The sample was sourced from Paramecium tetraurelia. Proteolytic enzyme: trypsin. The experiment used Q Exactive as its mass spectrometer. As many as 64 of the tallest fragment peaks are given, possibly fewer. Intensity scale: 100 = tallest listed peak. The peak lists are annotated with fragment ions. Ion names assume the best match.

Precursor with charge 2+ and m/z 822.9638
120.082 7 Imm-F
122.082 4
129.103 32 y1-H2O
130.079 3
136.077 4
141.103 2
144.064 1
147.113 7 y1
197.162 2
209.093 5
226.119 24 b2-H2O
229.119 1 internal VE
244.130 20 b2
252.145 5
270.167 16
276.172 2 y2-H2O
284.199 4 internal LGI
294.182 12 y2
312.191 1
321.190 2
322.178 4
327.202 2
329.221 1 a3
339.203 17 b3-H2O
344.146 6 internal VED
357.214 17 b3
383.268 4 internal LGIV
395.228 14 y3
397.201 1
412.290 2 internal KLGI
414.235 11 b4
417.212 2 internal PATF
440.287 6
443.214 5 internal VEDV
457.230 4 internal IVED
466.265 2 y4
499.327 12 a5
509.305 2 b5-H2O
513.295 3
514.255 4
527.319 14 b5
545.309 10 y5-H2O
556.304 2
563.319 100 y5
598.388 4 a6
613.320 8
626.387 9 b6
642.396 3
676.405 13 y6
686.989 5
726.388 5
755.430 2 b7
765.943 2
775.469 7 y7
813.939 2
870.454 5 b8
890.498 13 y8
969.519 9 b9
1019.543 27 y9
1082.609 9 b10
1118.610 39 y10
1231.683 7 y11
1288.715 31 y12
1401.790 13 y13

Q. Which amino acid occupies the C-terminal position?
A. Lysine [K].

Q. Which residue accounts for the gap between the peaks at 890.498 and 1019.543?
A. Observed 129.045, residue mass 129.043, matched to glutamate (E).

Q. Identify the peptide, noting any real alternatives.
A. DKLGIVEDVIPATFK, 99%

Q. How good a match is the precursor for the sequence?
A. From the calculated m/z, 822.9640, an error of -0.2 ppm follows.

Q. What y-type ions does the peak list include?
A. y1, y2, y3, y4, y5, y6, y7, y8, y9, y10, y11, y12 and y13.